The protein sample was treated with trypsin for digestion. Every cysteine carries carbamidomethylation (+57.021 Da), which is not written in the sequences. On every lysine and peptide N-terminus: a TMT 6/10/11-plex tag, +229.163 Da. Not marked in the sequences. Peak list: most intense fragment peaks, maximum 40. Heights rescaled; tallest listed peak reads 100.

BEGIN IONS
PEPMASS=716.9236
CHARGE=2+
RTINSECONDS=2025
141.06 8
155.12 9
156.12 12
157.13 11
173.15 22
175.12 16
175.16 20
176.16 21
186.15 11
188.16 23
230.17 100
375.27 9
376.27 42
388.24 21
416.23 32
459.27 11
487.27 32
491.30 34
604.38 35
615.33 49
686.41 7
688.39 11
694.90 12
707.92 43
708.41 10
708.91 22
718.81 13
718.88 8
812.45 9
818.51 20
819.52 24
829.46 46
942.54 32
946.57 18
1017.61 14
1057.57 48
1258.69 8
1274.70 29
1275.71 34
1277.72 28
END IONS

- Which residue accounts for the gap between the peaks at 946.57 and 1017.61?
  The two peaks differ by 71.04; this matches alanine (A), residue mass 71.04.

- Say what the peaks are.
  376.27 y1 +K; 491.30 y2 +D; 604.38 y3 +L; 818.51 y5 +TL; 946.57 y6 +Q; 1017.61 y7 +A; 416.23 b2 +GE; 487.27 b3 +A; 615.33 b4 +Q; 829.46 b6 +TL; 942.54 b7 +L; 1057.57 b8 +D; 388.24 a2; 459.27 a3; 707.92 precursor-H2O(2+); 708.41 precursor-NH3(2+); 230.17 tag ion

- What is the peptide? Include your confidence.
  GEAQTLLDK [99%]

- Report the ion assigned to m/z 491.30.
  m/z 491.30 represents y2, namely the last 2 residues (DK), charge 1+.

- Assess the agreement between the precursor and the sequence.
  Theory gives m/z 716.9242; the error is then -0.9 ppm.

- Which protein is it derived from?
  ABC transporter domain-containing protein (HaLaN_03677, A0A699YF23, Haematococcus lacustris), residues 345 to 353.